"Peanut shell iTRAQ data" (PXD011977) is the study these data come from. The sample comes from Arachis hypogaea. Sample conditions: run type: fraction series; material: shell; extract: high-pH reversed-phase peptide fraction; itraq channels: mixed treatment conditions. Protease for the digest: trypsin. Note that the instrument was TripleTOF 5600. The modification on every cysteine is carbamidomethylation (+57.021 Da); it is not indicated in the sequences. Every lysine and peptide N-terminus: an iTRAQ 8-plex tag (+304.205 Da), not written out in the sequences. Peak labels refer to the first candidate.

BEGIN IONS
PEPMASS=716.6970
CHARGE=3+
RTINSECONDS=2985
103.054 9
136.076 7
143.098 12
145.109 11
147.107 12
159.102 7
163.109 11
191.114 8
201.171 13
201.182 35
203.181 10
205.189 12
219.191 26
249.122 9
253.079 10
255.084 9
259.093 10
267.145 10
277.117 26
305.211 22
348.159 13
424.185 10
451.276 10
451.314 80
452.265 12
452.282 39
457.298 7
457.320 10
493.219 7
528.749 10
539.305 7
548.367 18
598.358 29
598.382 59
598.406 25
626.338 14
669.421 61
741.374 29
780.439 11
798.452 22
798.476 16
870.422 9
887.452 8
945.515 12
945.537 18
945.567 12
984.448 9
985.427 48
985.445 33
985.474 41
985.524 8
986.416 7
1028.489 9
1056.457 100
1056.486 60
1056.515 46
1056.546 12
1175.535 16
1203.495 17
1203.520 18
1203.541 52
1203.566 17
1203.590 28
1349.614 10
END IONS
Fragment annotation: 451.314: y(1), 598.382: y(2), 669.421: y(3), 798.476: y(4), 945.537: y(5), 452.282: b(1), 539.305: b(2), 626.338: b(3), 741.374: b(4), 870.422: b(5), 985.445: b(6), 1056.486: b(7), 1203.541: b(8), 598.358: a(3), 1028.489: a(7), 424.185: internal-FFE, 305.211: cleaved tag
Plausible peptides:
#1 FSSDEN(deam)AFFEAFK	secure
PTMs: deamidation on N6
Mass error: +0.9 ppm
Cleavages seen: 12 of 12
Measured neutral mass: 2147.069 Da